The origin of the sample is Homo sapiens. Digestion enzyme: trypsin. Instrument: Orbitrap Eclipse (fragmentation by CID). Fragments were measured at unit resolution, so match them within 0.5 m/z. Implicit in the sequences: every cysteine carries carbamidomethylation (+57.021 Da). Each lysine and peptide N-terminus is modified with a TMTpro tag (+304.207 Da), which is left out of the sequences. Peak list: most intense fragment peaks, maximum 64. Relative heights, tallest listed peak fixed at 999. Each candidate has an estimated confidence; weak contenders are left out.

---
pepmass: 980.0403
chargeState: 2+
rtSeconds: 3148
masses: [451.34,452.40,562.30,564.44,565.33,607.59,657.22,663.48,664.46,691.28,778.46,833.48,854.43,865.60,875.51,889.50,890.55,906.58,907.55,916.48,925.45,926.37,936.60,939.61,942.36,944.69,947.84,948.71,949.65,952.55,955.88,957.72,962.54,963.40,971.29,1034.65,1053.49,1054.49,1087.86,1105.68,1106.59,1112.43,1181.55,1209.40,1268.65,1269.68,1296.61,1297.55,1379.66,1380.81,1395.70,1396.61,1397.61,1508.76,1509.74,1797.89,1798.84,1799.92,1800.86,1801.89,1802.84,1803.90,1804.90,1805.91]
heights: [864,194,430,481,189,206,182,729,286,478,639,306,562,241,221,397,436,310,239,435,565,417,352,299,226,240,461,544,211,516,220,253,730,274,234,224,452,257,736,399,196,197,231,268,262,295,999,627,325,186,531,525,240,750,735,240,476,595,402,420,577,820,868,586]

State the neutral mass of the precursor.
The value is 1958.066 Da, the product of (m/z − 1.00728) and 2.

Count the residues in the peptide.
12 residues.

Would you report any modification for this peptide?
No, none.

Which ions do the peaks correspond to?
y1 451.34, y1 iso1 452.40, b3 562.30, y2 564.44, y2 iso1 565.33, y3 663.48, y3 iso1 664.46, b4 691.28, y4 778.46, b5 854.43, y5 906.58, b6 925.45, b6 iso1 926.37, parent-H2O^2 971.29, y6 1034.65, b7 1053.49, b7 iso1 1054.49, y7 1105.68, y7 iso1 1106.59, b8 1181.55, y8 1268.65, b9 1296.61, b9 iso1 1297.55, b10 1395.70, b10 iso1 1396.61, b11 1508.76, b11 iso1 1509.74

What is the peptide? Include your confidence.
GAEEYAQQDVLK
Certainty: almost certain, 99%